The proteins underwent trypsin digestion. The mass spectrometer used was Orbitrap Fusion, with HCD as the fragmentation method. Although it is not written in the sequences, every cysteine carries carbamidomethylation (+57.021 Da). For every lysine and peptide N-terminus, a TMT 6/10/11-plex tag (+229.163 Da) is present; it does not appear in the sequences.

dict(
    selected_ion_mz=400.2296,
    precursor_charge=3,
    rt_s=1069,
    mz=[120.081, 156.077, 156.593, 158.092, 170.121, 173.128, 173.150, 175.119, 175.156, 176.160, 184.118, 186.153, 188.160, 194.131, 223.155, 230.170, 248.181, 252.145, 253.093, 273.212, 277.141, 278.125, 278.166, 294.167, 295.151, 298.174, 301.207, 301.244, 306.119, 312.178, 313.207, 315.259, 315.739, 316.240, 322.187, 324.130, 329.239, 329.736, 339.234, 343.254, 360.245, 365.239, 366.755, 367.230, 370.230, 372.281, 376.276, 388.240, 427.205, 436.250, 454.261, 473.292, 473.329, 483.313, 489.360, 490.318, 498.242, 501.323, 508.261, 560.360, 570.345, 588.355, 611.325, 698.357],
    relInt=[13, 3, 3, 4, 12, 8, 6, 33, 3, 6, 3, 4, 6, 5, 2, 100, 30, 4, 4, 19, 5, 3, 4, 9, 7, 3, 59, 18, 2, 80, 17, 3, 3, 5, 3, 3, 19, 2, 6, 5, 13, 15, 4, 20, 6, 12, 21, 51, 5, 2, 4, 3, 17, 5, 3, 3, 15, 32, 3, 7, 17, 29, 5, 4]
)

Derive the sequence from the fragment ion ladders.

Precursor (3+) at m/z 400.2296: neutral mass 1197.667 Da.

y series, read from the C-terminus, beginning at water plus a proton (19.018):
y1 175.119: +156.101 = R
y2 312.178: +137.059 = H
y3 427.205: +115.027 = D
y4 498.242: +71.037 = A
y5 611.325: +113.083 = L/I
y6 698.357: +87.032 = S
From the last y ion to the whole peptide (MH+): 500.32 = residues not identified by this step

Beginning at a proton (1.007), read the b ions from the N-terminus:
b1 301.207: +300.200 = A with the terminal +229.16
b2 388.240: +87.033 = S
b3 501.323: +113.083 = L/I
b4 588.355: +87.032 = S

ASLSLADHR, calculated mass 1197.667 Da, is the peptide that was matched. Caveat: nothing in these steps tells L from I.

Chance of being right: 99%
Explained peaks: y_1+ at 175.12, y_2+ at 312.18, y_2++ at 156.59, y_3+ at 427.21, y_4+ at 498.24, y_5+ at 611.33, y_6+ at 698.36, b_1+ at 301.21, b_2+ at 388.24, b_3+ at 501.32, b_4+ at 588.36, y_1-NH3+ at 158.09, y_2-H2O+ at 294.17, y_2-NH3+ at 295.15, b_2-H2O+ at 370.23, b_3-H2O+ at 483.31, b_4-H2O+ at 570.35, a_1+ at 273.21, a_2+ at 360.25, a_3+ at 473.33, a_4+ at 560.36, int(DH) at 253.09, int(ADH) at 324.13, intact tag at 230.17